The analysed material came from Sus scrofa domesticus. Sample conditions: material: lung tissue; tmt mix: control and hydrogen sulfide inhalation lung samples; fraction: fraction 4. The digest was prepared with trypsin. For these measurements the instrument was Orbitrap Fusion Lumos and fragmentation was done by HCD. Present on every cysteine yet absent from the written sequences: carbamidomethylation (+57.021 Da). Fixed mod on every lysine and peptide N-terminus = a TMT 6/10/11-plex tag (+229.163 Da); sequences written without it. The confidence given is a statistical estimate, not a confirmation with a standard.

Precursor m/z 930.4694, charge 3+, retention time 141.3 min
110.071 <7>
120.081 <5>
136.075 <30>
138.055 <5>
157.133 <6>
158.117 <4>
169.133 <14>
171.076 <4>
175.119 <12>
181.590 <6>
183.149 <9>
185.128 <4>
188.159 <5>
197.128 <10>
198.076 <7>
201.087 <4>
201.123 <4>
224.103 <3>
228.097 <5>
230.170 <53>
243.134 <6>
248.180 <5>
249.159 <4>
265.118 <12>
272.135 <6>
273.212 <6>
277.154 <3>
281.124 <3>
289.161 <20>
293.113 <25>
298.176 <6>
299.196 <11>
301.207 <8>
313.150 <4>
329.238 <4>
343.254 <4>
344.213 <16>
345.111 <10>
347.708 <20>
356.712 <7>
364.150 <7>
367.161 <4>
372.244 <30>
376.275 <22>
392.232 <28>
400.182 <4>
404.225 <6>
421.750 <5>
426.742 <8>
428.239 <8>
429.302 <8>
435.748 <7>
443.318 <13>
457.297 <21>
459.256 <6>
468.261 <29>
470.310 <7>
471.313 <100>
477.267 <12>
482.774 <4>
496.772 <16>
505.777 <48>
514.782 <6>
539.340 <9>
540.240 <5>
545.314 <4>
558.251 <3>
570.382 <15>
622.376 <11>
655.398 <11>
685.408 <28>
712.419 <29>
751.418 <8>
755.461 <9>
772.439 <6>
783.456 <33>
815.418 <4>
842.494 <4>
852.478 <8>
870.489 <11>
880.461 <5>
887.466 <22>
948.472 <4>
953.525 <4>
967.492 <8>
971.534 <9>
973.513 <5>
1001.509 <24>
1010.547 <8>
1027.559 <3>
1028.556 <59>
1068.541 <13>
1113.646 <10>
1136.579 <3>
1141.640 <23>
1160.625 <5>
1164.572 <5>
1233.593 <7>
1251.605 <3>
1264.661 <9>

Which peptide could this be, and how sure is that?
NILDSDNYSPIPVTSEEM(ox)YK (confidence 99%)

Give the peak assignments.
136.075: immonium Y
230.170: cleaved tag
344.213: b(1)
376.275: y(1)
429.302: a(2)
457.297: b(2)
539.340: y(2)
570.382: b(3)
622.376: y(3)-CH4SO
685.408: b(4)
751.418: y(4)-CH4SO
772.439: b(5)
815.418: y(4)
880.461: y(5)-CH4SO
887.466: b(6)
967.492: y(6)-CH4SO
973.513: a(7)
1001.509: b(7)
1068.541: y(7)-CH4SO
1136.579: a(8)
1164.572: b(8)
1233.593: b(9)-H2O
1251.605: b(9)
1264.661: y(9)-CH4SO

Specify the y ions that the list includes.
y1, y2 and y4.

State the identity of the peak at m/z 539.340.
The signal at m/z 539.340 is annotated y(2): the last 2 residues (YK), charge 1+.